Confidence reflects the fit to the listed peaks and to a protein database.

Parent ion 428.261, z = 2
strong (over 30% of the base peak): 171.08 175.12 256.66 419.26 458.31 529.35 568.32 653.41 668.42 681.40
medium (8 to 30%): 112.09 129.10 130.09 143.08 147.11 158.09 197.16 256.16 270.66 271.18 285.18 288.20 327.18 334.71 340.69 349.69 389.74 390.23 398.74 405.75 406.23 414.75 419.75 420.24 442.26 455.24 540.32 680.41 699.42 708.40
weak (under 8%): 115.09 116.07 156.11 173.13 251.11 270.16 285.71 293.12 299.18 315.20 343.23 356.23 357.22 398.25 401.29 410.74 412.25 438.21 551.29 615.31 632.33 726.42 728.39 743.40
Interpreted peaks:
y1 175.12
b5 568.32
y5 529.35
y6-NH3 668.42
b6 681.40
y5-NH3++ 256.66
b1 171.08
a6 653.41
y4 458.31
precursor-H2O++ 419.26
a5 540.32
precursor-NH3++ 419.75
y1-NH3 158.09
b4 455.24
y2-NH3 271.18
y6-NH3++ 334.71
a1 143.08
b2 327.18
immonium R-NH3 112.09
y2 288.20
b4-NH3 438.21
y6++ 343.23
internal-RAGI 398.25
b5-NH3 551.29
a2 299.18
y3 401.29
Likeliest peptide: (+42.01)-QRAGIIR (fairly high, 90%)
Intensity explained: 67%; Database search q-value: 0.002; Observed mass: 854.507 Da; Order not fixed by the main ion series: none

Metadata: Recorded for this sample: run type: standard; material: synthetic tryptic peptide pool. Spectra were recorded on Orbitrap Fusion ETD using HCD fragmentation. Sample: chemically synthesised peptides.